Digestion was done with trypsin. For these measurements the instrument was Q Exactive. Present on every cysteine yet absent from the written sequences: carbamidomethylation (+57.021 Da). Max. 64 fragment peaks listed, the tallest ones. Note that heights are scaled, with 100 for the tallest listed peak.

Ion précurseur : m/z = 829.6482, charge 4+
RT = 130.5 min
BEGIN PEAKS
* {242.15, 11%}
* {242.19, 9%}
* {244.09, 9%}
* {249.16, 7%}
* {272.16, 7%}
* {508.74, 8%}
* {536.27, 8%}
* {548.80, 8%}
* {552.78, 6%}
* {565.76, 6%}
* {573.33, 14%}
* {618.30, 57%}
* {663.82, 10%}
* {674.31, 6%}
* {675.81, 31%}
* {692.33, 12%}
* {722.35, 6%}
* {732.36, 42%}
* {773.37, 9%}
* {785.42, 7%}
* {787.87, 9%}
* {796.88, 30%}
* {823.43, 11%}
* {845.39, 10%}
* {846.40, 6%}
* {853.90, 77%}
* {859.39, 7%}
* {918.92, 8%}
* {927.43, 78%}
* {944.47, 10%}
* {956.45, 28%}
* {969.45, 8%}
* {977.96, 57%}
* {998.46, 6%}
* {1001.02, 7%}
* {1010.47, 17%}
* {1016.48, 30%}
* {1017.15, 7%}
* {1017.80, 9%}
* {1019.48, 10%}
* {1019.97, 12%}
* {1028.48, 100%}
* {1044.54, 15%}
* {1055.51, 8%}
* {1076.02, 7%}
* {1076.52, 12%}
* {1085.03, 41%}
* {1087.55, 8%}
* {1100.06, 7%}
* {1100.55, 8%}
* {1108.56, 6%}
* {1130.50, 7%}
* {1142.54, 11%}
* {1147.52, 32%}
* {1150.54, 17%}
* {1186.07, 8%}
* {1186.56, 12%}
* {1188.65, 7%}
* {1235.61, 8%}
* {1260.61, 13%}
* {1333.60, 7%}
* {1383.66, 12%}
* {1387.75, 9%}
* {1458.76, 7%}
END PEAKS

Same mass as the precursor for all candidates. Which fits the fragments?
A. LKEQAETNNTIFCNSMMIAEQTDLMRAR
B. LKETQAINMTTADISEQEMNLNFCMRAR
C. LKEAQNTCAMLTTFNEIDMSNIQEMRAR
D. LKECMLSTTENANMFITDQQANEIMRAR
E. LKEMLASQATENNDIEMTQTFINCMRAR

The answer is LKEAQNTCAMLTTFNEIDMSNIQEMRAR, option C. How many b and y ions does each candidate match? 2 for A, 1 for B, 18 for C, 1 for D and 3 for E.

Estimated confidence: firm
Assigned peaks: 552.78 [y9^2]; 1235.61 [y10]; 618.30 [y10^2]; 675.81 [y11^2]; 732.36 [y12^2]; 796.88 [y13^2]; 853.90 [y14^2]; 927.43 [y15^2]; 977.96 [y16^2]; 1028.48 [y17^2]; 1085.03 [y18^2]; 1150.54 [y19^2]; 242.19 [b2]; 785.42 [b7]; 1016.48 [b9]; 508.74 [b9^2]; 1147.52 [b10]; 1260.61 [b11]; 773.37 [y6-NH3]; 1333.60 [y11-NH3]; 787.87 [y13-H2O^2]; 845.39 [y14-NH3^2]; 918.92 [y15-NH3^2]; 969.45 [y16-NH3^2]; 1019.48 [y17-H2O^2]; 1019.97 [y17-NH3^2]; 1076.02 [y18-H2O^2]; 1076.52 [y18-NH3^2]; 998.46 [b9-H2O]; 1130.50 [b10-NH3]; 565.76 [b10-NH3^2]; 242.15 [int IQ]; 244.09 [int NE]
Looks chimeric with: LYGPSSVSFADDFVR, charge 2, m/z 830.40; its peaks: 722.35 [y6]; 956.45 [y8]; 1055.51 [y9]; 1142.54 [y10]; 1383.66 [y13]